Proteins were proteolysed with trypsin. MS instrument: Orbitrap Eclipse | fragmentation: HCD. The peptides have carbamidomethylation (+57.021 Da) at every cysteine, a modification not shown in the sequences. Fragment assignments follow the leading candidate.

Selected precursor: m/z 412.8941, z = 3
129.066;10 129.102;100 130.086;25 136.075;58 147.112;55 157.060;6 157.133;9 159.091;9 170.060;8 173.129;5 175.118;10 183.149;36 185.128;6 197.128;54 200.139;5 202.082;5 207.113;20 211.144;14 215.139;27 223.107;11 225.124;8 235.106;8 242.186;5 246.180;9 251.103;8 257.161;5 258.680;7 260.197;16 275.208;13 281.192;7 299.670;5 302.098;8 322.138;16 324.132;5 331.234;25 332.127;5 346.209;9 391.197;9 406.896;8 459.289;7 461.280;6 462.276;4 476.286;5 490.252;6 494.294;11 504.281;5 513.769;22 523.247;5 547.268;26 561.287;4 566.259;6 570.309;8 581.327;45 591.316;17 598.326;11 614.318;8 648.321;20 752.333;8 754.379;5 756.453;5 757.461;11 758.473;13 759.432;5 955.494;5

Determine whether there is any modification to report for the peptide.
None to report.

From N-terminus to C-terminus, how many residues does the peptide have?
The peptide is 12 residues long.

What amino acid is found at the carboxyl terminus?
K, lysine.

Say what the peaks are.
y1-H2O	129.102
y1	147.112
a2	183.149
y1-NH3	130.086
y10²⁺	513.769
b2	211.144
y2	275.208
y5	598.326
y11²⁺	570.309
b6-NH3	523.247
y9	955.494
int(HAD)	324.132
y5²⁺	299.670

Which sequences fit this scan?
{"PLAGNSVHADKK": "99%"}

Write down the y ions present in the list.
y1, y2, y5, y9, y10 and y11.

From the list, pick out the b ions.
b2.